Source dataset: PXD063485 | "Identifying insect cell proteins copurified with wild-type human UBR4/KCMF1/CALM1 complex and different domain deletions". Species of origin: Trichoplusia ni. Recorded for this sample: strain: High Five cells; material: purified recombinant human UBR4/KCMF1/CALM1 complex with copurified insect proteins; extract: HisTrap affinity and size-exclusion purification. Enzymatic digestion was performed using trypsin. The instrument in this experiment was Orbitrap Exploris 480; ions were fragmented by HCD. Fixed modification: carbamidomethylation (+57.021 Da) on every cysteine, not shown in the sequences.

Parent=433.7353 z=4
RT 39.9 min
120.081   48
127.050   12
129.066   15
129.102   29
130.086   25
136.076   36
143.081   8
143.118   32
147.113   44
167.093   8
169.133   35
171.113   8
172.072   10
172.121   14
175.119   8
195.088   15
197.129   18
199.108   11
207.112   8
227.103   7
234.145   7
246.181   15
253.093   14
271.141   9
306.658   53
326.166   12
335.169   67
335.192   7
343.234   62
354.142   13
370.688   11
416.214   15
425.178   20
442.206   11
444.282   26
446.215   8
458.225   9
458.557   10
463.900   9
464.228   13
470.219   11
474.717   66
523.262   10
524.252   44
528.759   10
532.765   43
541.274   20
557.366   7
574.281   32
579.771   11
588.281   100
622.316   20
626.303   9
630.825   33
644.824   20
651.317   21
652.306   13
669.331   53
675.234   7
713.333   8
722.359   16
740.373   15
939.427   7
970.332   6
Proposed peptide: GNRYEGRDVQITPVK [confident]
Chemical formula: C74H122N24O24
Precursor error: +3.3 ppm
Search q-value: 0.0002
Protein match: Small ribosomal subunit protein mS26 (LOC113502144, A0A7E5WF71)
Organism: Trichoplusia ni
Order not fixed by the main ion series: G1-N2, R3-D8
Annotated peaks: 129.102 y(1)-H2O+, 130.086 y(1)-NH3+, 136.076 immonium Y, 147.113 y(1)+, 172.072 b(2)+, 172.121 y(3)++, 246.181 y(2)+, 343.234 y(3)+, 444.282 y(4)+, 463.900 b(12)+++, 474.717 b(8)++, 524.252 b(9)++, 557.366 y(5)+, 579.771 b(10)-NH3++, 588.281 b(10)++, 644.824 b(11)++